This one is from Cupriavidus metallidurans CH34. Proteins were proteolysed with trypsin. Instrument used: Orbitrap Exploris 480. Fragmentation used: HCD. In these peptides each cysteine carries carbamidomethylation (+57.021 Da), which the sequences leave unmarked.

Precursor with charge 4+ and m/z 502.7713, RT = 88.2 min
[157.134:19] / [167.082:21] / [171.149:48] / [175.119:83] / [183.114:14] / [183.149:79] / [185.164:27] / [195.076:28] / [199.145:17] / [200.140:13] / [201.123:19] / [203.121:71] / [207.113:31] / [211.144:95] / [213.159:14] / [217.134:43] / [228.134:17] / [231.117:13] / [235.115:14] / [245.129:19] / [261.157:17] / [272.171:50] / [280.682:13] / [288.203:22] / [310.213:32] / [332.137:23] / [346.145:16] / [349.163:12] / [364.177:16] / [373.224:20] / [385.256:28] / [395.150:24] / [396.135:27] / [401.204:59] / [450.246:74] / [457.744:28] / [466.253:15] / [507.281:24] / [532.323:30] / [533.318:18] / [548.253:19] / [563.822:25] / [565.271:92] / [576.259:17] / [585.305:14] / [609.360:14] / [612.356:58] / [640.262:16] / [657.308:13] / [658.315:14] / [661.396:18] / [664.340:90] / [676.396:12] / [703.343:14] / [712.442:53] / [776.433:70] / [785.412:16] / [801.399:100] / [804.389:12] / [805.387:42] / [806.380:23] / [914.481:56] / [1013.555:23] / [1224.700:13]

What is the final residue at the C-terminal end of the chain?
Arginine, written R.

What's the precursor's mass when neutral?
Computed: 2007.056 Da. Method: (m/z − 1.00728) × 4.

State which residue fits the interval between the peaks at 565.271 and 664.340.
Taking the difference yields 99.069, in agreement with valine (V), residue mass 99.068.

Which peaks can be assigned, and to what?
175.119: y1
450.246: y3
565.271: y4
664.340: y5
801.399: y6
401.204: y6++
914.481: y7
457.744: y7++
1013.555: y8
507.281: y8++
563.822: y9++
612.356: y10++
676.396: y11++
548.253: y4-NH3
349.163: b3-CH4SO
395.150: b3-H2O
396.135: b3-NH3
640.262: b5-NH3
310.213: internal-PLV
373.224: internal-PFK

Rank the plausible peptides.
QM[Oxidation]HPFKPLVLHVDFQR
Certainty: 90%
Other candidates: QMH[Oxidation]PFKPLVLHVDFQR - 5%

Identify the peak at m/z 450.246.
The peak at m/z 450.246 belongs to y3, i.e. the last 3 residues (FQR), charge 1+.

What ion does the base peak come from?
m/z 801.399, ion y6, the last 6 residues (HVDFQR), charge 1+.